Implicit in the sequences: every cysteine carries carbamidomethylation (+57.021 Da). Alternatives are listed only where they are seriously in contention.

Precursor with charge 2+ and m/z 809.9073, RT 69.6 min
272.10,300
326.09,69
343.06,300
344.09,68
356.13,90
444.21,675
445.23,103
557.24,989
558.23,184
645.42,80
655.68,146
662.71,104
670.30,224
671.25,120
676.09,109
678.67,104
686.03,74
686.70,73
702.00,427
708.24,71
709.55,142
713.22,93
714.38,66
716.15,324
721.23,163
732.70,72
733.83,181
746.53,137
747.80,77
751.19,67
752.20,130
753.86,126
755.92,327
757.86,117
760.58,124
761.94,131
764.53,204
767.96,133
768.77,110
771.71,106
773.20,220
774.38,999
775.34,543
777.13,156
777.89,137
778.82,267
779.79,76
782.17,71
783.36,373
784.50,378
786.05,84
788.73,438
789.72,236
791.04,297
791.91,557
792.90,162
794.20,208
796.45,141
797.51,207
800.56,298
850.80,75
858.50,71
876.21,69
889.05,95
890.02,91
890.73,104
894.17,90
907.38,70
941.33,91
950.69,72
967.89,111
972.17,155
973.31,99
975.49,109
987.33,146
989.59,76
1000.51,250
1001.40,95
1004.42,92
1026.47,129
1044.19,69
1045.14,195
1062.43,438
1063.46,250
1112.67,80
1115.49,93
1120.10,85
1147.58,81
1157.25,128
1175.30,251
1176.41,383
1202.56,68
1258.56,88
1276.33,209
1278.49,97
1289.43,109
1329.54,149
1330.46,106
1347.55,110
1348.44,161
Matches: {"SELSSDGCLIITAPR": 0.99}
Chemical formula: C67H115N19O25S | Theoretical neutral mass: 1617.8032 Da | Mass error: -2.0 ppm | Explained intensity: 30% | Bond coverage: 12 of 14
Explained peaks: 272.10 is y2, 326.09 is y3-NH3, 343.06 is y3, 444.21 is y4, 445.23 is y4+i, 557.24 is y5, 645.42 is y12(2+), 670.30 is y6, 671.25 is y6+i, 676.09 is b7, 702.00 is y13(2+), 783.36 is y7, 1000.51 is y9, 1001.40 is y9+i, 1062.43 is b10, 1063.46 is b10+i, 1115.49 is y10, 1202.56 is y11, 1258.56 is b12-H2O, 1289.43 is y12, 1329.54 is b13-H2O, 1330.46 is b13-H2O+i, 1347.55 is b13

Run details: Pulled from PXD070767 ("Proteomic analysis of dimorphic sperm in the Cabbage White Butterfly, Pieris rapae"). Biological source: Pieris rapae rapae. The study characterizes the sperm proteome of the Cabbage White butterfly, comparing fertilizing eupyrene sperm with anucleate apyrene sperm. Sperm morphs were separated by panning from wild-caught adult males, pooled three males per biological replicate (six per morph), and analyzed label-free with technical replicates. Sample conditions: health: wild-caught adult male. The peptides result from digestion with trypsin. Run on Orbitrap Fusion Lumos, fragmented with CID. Fragment masses are of low resolution, good to about 0.5 m/z.